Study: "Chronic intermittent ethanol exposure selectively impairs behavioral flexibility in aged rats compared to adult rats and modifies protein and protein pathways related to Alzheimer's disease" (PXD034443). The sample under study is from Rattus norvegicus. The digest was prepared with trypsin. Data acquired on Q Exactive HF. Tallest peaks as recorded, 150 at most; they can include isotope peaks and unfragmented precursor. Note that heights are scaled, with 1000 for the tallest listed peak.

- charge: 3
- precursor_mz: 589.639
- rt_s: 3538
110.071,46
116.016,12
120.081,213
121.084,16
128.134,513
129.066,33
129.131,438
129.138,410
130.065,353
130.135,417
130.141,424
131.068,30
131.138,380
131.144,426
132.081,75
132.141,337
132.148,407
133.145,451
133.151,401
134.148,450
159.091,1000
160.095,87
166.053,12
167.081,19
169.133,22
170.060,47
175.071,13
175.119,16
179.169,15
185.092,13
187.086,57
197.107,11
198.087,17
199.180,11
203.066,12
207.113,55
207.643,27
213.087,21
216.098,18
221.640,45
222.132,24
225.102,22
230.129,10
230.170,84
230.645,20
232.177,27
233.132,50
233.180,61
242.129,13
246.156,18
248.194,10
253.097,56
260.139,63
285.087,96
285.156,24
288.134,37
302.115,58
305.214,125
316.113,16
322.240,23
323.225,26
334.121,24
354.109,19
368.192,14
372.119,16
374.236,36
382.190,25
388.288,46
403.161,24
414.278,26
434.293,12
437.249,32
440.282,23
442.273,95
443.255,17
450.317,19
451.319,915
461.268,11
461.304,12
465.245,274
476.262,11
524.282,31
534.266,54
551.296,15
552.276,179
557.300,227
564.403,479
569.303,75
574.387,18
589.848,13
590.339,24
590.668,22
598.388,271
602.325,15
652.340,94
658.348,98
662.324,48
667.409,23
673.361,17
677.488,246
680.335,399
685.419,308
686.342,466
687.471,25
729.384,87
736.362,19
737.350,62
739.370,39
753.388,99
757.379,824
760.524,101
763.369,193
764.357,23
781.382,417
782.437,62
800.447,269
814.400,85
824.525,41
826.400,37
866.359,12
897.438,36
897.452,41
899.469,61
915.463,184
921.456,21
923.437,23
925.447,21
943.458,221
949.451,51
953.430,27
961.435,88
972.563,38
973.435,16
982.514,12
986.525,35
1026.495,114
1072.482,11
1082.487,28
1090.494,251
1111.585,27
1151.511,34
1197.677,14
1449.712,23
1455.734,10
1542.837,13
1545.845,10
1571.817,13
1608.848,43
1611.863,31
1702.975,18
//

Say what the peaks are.
* 451.319 = y1
* 598.388 = y2
* 685.419 = y3
* 800.447 = y4
* 986.525 = y5
* 465.245 = b1
* 552.276 = b2
* 680.335 = b3
* 781.382 = b4
* 1082.487 = b6
* 434.293 = y1-17
* 667.409 = y3-18
* 782.437 = y4-18
* 534.266 = b2-18
* 662.324 = b3-18
* 763.369 = b4-18
* 764.357 = b4-17
* 949.451 = b5-18
* 1151.511 = b7-18
* 437.249 = a1
* 524.282 = a2
* 652.340 = a3
* 753.388 = a4
* 175.071 = DS-28 internal
* 198.087 = SQ-18 internal
* 203.066 = DS internal
* 216.098 = SQ internal
* 260.139 = TW-28 internal
* 288.134 = TW internal
* 302.115 = WD internal
* 403.161 = TWD internal
* 120.081 = immonium F
* 159.091 = immonium W
* 305.214 = cleaved tag
* 128.134 = reporter ion
* 129.131 = reporter ion
* 129.138 = reporter ion
* 130.135 = reporter ion
* 130.141 = reporter ion
* 131.138 = reporter ion
* 131.144 = reporter ion
* 132.141 = reporter ion
* 132.148 = reporter ion
* 133.145 = reporter ion
* 133.151 = reporter ion
* 134.148 = reporter ion
* 121.084 = immonium F isotope
* 160.095 = immonium W isotope

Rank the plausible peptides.
(+304.21)-C(+57.02)SQTWDSFK(+304.21)
Posterior probability: 99%

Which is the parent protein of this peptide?
Contactin associated protein 2 (Cntnap2, A0A8I6GH02), residues 569 to 577.

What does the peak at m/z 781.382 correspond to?
m/z 781.382: b4, the first 4 residues (CSQT), charge 1+.